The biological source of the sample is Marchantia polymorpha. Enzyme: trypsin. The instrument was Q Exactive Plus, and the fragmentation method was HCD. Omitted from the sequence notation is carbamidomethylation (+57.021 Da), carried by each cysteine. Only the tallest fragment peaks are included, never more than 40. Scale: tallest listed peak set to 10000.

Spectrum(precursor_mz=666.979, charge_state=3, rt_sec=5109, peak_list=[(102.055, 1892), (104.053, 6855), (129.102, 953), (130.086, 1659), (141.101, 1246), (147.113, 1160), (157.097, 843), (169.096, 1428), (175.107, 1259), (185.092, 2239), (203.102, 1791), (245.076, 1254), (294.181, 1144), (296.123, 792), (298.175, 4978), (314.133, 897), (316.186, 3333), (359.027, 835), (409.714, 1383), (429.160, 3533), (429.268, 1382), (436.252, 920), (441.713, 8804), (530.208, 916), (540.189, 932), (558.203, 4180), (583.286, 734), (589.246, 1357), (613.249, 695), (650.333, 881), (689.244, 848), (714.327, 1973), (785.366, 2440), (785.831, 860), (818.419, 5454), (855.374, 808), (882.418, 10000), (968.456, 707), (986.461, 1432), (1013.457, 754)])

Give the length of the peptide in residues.
Its length is 18 residues.

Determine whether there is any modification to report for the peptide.
Yes, it carries oxidation on M14.

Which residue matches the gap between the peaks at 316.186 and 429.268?
Observed 113.082, residue mass 113.084, matched to leucine or isoleucine (L/I).

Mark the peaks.
882.418 is y8, 441.713 is y8^2, 104.053 is Imm-M, 818.419 is y8-CH4SO, 298.175 is b3-H2O, 558.203 is int(PSEDE), 429.160 is int(PSED), 316.186 is b3, 785.366 is y7, 185.092 is b2-H2O, 714.327 is y6, 102.055 is Imm-E, 203.102 is b2, 130.086 is y1-NH3, 986.461 is b9, 169.096 is int(PA), 409.714 is y8-CH4SO^2, 429.268 is b4, 589.246 is int(PAMM(ox)AA), 175.107 is a2, 245.076 is int(ED), 141.101 is int(PA-CO), 147.113 is y1, 294.181 is y2, 129.102 is y1-H2O, 436.252 is y4, 314.133 is int(PSE), 650.333 is y6-CH4SO, 785.831 is y14^2, 689.244 is int(PSEDEM), 296.123 is int(PSE-H2O), 1013.457 is y9, 583.286 is y5, 968.456 is b9-H2O

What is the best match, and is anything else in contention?
TTILPSEDEMPAMM(ox)AAFK, probability 95%

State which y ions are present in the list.
y1, y2, y4, y5, y6, y7, y8, y9 and y14.

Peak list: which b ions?
b2, b3, b4 and b9.

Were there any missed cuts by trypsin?
The peptide contains none.

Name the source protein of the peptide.
Aminotransferase class I/classII large domain-containing protein (AXG93_4689s1670, A0A176WKI5), residues 446 to 463.